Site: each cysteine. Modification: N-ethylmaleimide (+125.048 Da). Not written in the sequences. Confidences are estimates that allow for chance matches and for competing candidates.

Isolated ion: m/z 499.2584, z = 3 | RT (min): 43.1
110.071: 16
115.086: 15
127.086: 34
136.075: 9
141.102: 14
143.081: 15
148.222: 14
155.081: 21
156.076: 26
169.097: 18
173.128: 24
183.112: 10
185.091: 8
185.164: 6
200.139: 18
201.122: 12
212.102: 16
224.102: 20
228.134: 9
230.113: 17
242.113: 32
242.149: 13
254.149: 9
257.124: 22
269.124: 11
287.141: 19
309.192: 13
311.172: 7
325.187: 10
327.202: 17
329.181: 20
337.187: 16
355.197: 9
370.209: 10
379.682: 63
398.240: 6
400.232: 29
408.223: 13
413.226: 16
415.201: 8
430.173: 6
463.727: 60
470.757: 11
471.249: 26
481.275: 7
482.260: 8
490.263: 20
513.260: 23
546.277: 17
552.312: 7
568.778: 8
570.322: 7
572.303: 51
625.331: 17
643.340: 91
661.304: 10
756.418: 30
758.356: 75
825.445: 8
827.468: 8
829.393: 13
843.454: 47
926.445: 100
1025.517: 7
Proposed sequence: AASLQVPAPDYHAR
Conf.: 99%
Alternatives: none
Mods: none | Monoisotopic mass: 1494.7579 Da | Precursor error: -3.0 ppm | Explained intensity: 49% | Observed mass: 1494.753 Da | Cleavage: one end was not made by the enzyme
Ions assigned:
110.071: 16 [imm H]
115.086: 15 [a2]
127.086: 34 [unknown]
136.075: 9 [imm Y]
141.102: 14 [internal PA-28]
143.081: 15 [b2]
148.222: 14 [unknown]
155.081: 21 [unknown]
156.076: 26 [unknown]
169.097: 18 [internal PA]
173.128: 24 [internal SL-28]
183.112: 10 [internal SL-18]
185.091: 8 [unknown]
185.164: 6 [unknown]
200.139: 18 [internal QV-28]
201.122: 12 [internal SL]
212.102: 16 [b3-18]
224.102: 20 [unknown]
228.134: 9 [internal QV]
230.113: 17 [b3]
242.113: 32 [unknown]
242.149: 13 [internal LQ]
254.149: 9 [unknown]
257.124: 22 [unknown]
269.124: 11 [unknown]
287.141: 19 [unknown]
309.192: 13 [unknown]
311.172: 7 [internal SLQ-18]
325.187: 10 [b4-18]
327.202: 17 [unknown]
329.181: 20 [internal SLQ]
337.187: 16 [unknown]
355.197: 9 [unknown]
370.209: 10 [unknown]
379.682: 63 [y6^2]
398.240: 6 [unknown]
400.232: 29 [unknown]
408.223: 13 [unknown]
413.226: 16 [unknown]
415.201: 8 [y7^2]
430.173: 6 [unknown]
463.727: 60 [y8^2]
470.757: 11 [unknown]
471.249: 26 [unknown]
481.275: 7 [unknown]
482.260: 8 [unknown]
490.263: 20 [unknown]
513.260: 23 [y9^2]
546.277: 17 [y4]
552.312: 7 [b6-18]
568.778: 8 [y10-17^2]
570.322: 7 [b6]
572.303: 51 [unknown]
625.331: 17 [unknown]
643.340: 91 [unknown]
661.304: 10 [y5]
756.418: 30 [unknown]
758.356: 75 [y6]
825.445: 8 [unknown]
827.468: 8 [unknown]
829.393: 13 [y7]
843.454: 47 [unknown]
926.445: 100 [y8]
1025.517: 7 [y9]

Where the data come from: Species listed for the study: Yarrowia lipolytica and Rhodotorula toruloides. Sample details: strain: IFO0880; material: cells; method: label-free data-dependent acquisition, Orbitrap Fusion Lumos. Digest: trypsin. Spectra were acquired by HCD fragmentation.